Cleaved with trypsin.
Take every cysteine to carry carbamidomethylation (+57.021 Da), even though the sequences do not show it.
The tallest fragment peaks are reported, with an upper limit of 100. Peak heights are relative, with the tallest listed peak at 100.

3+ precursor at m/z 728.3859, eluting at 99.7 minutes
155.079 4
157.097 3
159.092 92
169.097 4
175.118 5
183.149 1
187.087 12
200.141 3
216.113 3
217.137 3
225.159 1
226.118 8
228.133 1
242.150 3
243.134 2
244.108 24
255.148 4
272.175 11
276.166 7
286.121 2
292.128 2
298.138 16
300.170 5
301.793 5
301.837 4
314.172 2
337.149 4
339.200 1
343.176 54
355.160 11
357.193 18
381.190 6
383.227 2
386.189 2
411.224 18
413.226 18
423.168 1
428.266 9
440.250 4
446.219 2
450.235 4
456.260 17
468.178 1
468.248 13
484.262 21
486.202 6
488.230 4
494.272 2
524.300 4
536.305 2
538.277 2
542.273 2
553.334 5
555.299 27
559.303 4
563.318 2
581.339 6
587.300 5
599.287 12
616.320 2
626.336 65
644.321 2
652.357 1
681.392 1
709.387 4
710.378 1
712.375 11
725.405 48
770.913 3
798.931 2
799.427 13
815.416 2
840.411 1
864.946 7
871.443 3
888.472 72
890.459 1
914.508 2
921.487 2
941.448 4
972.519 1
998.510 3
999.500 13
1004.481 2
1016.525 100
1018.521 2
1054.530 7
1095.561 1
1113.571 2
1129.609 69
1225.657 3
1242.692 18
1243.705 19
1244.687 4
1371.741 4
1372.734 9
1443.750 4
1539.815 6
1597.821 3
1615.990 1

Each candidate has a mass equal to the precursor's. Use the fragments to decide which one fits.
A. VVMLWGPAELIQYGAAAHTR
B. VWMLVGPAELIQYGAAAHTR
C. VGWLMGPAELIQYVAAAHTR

VGWLMGPAELIQYVAAAHTR, choice C. Tally of matched b and y ions: 6 for A, 6 for B and 21 for C.

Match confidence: very strong, 99%
Fragment annotation: 157.097: b2; 159.092: imm(W); 169.097: int PA; 175.118: y1; 216.113: int GW-CO; 226.118: int GPA; 242.150: int IQ; 243.134: int EL; 244.108: int GW; 272.175: int WL-CO; 276.166: y2; 286.121: int MGP; 292.128: int QY; 298.138: int PAE; 300.170: int WL; 314.172: int AEL; 343.176: b3; 355.160: int GPAE; 357.193: int GWL; 381.190: int AAHT; 411.224: int PAEL; 413.226: y3; 428.266: a4; 456.260: b4; 484.262: y4; 488.230: int GWLM; 538.277: y5-NH3; 555.299: y5; 559.303: a5; 587.300: b5; 626.336: y6; 644.321: b6; 725.405: y7; 798.931: y15 2+; 871.443: y8-NH3; 888.472: y8; 941.448: b9; 998.510: y9-H2O; 999.500: y9-NH3; 1016.525: y9; 1054.530: b10; 1129.609: y10; 1225.657: y11-NH3; 1242.692: y11; 1243.705: y11 isotope; 1371.741: y12; 1539.815: y14